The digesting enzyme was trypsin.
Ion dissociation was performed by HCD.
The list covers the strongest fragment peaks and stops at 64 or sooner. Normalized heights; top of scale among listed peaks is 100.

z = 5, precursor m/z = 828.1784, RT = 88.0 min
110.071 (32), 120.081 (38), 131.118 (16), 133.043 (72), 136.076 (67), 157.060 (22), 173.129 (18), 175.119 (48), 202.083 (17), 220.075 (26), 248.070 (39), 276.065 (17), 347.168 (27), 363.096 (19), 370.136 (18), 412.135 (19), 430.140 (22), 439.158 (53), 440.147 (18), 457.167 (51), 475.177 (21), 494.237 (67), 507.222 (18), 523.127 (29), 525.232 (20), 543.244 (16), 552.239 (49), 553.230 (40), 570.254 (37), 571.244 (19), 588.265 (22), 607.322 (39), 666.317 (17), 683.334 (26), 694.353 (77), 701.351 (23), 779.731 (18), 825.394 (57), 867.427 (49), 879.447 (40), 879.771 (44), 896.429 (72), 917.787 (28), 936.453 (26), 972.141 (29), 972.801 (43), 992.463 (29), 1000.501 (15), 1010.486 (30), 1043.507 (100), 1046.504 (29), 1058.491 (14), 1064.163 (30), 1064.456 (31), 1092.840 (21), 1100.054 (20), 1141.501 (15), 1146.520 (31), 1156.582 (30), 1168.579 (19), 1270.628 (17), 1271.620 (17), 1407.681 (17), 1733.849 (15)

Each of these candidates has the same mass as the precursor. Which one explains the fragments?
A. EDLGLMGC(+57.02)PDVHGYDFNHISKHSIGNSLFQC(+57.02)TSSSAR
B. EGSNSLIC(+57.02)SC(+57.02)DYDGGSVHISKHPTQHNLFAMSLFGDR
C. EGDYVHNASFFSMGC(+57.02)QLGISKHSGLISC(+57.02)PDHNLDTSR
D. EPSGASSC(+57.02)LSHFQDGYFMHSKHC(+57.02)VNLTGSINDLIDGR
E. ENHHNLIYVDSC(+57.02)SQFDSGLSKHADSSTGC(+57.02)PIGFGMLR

Candidate B: EGSNSLIC(+57.02)SC(+57.02)DYDGGSVHISKHPTQHNLFAMSLFGDR. Matched b and y ions: 1 for A, 23 for B, 1 for C, 3 for D and 1 for E.

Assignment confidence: confident
Peak assignments: 110.071 -> immonium H, 120.081 -> immonium F, 133.043 -> immonium C(cam), 136.076 -> immonium Y, 175.119 -> y1, 202.083 -> int SN, 220.075 -> int C(+57.02)S-CO, 248.070 -> int C(+57.02)S, 276.065 -> int C(+57.02)D, 347.168 -> y3, 363.096 -> int SC(+57.02)D, 370.136 -> b4-H2O, 457.167 -> b5-H2O, 475.177 -> b5, 494.237 -> y4, 523.127 -> int C(+57.02)SC(+57.02)D, 570.254 -> b6-H2O, 571.244 -> b6-NH3, 588.265 -> b6, 607.322 -> y5, 683.334 -> b7-H2O, 694.353 -> y6, 701.351 -> b7, 825.394 -> y7, 867.427 -> y15^2, 879.447 -> y24^3, 896.429 -> y8, 917.787 -> y25^3, 972.141 -> y26^3, 1010.486 -> y27^3, 1043.507 -> y9, 1092.840 -> y29^3, 1100.054 -> y19^2, 1156.582 -> y10, 1168.579 -> y20^2, 1270.628 -> y11, 1407.681 -> y12, 1733.849 -> y15